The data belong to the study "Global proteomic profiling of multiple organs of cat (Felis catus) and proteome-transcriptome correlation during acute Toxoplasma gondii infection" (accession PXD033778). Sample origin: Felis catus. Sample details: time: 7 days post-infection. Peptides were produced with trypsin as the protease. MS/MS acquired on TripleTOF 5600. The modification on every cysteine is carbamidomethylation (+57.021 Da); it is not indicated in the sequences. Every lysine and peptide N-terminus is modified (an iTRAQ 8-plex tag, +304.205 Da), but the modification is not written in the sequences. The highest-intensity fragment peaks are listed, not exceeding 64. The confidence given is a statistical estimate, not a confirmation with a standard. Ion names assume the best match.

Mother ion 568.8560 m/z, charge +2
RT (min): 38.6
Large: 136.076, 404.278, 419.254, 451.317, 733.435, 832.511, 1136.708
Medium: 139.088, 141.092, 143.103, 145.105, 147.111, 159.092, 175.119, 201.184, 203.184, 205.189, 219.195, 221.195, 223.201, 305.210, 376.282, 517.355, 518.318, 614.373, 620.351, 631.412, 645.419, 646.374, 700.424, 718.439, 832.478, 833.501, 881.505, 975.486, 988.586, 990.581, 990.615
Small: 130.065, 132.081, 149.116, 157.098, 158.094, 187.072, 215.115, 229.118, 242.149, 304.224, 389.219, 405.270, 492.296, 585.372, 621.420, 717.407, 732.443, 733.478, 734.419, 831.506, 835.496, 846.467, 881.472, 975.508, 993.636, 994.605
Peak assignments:
y1-NH3 158.094
y1 175.119
y2-NH3 215.115
cleaved tag 305.210
a1 376.282
b1 404.278
y4 492.296
y5 620.351
b3 645.419
y6 733.435
precursor 1136.708
What it could be:
1. VIQFLGR [high, 98%]
Modified residues: only the fixed ones | Molecular formula: C46[13C]7H89N14[15N]O12 | Intensity explained: 30% | Bond coverage: 4 of 6 | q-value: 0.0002 | Protein match: Sulfotransferase (SULT1E1, A0A1D6VC49) | Location: 209-215